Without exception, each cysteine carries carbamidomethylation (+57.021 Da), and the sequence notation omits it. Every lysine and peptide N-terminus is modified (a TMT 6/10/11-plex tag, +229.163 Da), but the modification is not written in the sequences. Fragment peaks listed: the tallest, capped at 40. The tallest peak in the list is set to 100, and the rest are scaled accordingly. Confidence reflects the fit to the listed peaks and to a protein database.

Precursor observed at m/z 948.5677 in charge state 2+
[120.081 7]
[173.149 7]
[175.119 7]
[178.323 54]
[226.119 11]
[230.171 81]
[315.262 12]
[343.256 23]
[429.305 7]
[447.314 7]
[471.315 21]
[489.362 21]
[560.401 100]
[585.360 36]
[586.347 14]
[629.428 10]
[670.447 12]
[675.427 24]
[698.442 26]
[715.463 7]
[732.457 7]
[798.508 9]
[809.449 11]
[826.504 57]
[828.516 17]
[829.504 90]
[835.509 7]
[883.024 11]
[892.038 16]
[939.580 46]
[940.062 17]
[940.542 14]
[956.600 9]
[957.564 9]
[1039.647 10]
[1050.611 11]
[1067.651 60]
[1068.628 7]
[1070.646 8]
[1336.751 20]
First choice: LQNLQLQPGN(deam)AKL - secure
PTMs: deamidation on N10
Calculated mass: 1895.1246 Da
Share of listed intensity explained: 79%
Cleavages seen: 12 of 12
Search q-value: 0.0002
From protein: Sterol carrier protein 2 (SCP2, P22307)
Residues whose order the peaks leave open: none
Matched peaks: 226.119: int(QP); 230.171: tag ion; 315.262: a1; 343.256: b1; 429.305: int(AK); 471.315: b2; 489.362: y2; 560.401: y3; 585.360: b3; 670.447: a4; 675.427: y4; 698.442: b4; 732.457: y5; 798.508: a5; 826.504: b5; 829.504: y6; 883.024: b12++; 939.580: b6; 940.062: p-NH3++; 940.542: y7-NH3; 957.564: y7; 1039.647: a7; 1067.651: b7; 1070.646: y8; 1336.751: b10

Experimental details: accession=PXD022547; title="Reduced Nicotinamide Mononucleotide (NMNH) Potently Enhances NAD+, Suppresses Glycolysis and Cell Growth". The sample derives from Homo sapiens. Conditions of this sample: material: cultured cells. Enzyme: trypsin. Acquired on Orbitrap Fusion Lumos with HCD.